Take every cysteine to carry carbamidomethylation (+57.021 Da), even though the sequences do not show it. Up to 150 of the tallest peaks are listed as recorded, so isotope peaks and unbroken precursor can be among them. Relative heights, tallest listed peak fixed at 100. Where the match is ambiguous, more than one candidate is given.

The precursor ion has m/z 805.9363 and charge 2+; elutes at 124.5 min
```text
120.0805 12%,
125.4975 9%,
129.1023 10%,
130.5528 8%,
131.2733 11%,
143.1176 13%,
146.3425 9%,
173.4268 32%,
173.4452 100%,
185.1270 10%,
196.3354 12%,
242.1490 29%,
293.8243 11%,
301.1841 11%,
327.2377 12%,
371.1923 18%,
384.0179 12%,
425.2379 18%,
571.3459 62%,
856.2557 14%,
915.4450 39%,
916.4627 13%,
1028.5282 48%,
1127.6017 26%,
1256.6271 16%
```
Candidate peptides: {"LAGLEVLNDDPDLVK": 0.99}
PTMs: none | Molecular formula: C71H119N17O25 | Monoisotopic mass: 1609.8563 Da | Precursor error: +1.1 ppm | Cleavages seen: 7 of 14 | Protein's organism: Mus musculus | Observed mass: 1609.858 Da | Order not fixed by the main ion series: L1-A2, N8-D10, P11-K15
Marked peaks: [(129.1023, "y1-H2O"), (185.1270, "b2"), (242.1490, "b3"), (371.1923, "internal AGLE"), (425.2379, "internal PDLV"), (571.3459, "y5"), (915.4450, "y8"), (1028.5282, "y9"), (1127.6017, "y10"), (1256.6271, "y11")]

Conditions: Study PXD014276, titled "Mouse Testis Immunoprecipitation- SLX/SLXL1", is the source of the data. Taxon: Mus musculus. Experimental condition: material: testis lysate; treatment: SLX/SLXL1 antibody immunoprecipitation. Digestion of the proteins employed trypsin. Spectra were acquired by HCD fragmentation.